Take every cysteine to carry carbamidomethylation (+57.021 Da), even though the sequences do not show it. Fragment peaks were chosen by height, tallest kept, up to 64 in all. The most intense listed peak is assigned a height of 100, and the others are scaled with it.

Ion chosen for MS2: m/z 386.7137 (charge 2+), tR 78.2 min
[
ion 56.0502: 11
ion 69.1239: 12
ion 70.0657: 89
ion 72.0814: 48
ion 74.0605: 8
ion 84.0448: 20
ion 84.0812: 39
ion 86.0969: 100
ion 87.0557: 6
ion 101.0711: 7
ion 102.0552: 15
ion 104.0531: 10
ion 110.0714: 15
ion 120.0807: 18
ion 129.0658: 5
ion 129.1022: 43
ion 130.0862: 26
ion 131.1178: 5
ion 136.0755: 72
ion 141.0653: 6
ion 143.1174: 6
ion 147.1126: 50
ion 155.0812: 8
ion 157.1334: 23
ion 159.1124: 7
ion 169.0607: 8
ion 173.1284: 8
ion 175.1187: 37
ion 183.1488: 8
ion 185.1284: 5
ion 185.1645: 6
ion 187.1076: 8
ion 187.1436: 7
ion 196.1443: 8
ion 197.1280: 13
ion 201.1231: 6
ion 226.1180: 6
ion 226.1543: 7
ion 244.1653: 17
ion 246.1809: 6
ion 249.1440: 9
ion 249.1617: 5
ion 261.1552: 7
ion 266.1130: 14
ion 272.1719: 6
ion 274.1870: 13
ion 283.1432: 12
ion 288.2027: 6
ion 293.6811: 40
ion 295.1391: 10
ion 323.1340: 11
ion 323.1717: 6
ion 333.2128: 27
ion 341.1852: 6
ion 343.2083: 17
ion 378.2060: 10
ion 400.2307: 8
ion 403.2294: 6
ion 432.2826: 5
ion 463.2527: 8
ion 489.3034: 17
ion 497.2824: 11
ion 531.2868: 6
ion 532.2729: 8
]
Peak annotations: {"y1 +K": 147.1126, "y2 +V": 246.1809, "y3 +S": 333.2128, "y4 +V": 432.2826, "y5 +G": 489.3034, "y6^2+ +P": 293.6811, "y1-H2O": 129.1022, "y1-NH3": 130.0862, "b2-H2O": 169.0607, "b3-H2O": 266.1130, "b4-H2O": 323.1340, "a1": 102.0552, "imm P": 70.0657, "imm V": 72.0814, "imm E-H2O": 84.0448, "imm K-NH3": 84.0812}
Top candidate: EGPGVSVK (99%)
Explained intensity: 43% | Bonds covered: 6 of 7 | Source protein: Collagen alpha-1(XII) chain (col12a1a, A0AB32TBL0) | Location: 2281-2288 | Protein's organism: Danio rerio | Observed mass: 771.413 Da

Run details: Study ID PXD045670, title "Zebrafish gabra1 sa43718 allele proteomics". Sampled organism(s): Danio rerio. Recorded for this sample: material: whole brain homogenate. For digestion, trypsin was used. Acquired on Q Exactive.